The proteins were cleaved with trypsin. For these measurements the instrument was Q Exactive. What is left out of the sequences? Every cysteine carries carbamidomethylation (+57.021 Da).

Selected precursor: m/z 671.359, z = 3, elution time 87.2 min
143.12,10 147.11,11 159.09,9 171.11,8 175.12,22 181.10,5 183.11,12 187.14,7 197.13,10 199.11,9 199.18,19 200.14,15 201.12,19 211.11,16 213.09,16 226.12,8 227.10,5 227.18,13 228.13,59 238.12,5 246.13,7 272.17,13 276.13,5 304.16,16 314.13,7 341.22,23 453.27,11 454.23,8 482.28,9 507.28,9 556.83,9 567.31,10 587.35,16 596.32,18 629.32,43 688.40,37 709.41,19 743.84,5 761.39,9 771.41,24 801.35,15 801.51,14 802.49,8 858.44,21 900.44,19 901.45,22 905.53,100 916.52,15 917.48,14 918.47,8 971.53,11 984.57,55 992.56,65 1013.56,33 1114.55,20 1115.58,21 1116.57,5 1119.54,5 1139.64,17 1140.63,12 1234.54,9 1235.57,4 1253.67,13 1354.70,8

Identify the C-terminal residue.
The residue is arginine (R).

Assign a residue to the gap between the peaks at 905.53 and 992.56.
Between the peaks lies a gap of 87.03, matching serine (S), for which the residue mass is 87.03.

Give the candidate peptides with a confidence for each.
VQLYGPTNFSPVINHVAR
Confidence in the match: probable

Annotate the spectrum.
175.12 = y1 | 482.28 = y4 | 596.32 = y5 | 709.41 = y6 | 905.53 = y8 | 453.27 = y8 2+ | 992.56 = y9 | 1253.67 = y11 | 228.13 = b2 | 341.22 = b3 | 211.11 = b2-NH3 | 200.14 = a2

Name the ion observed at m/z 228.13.
That peak, m/z 228.13, is b2: the first 2 residues (VQ), charge 1+.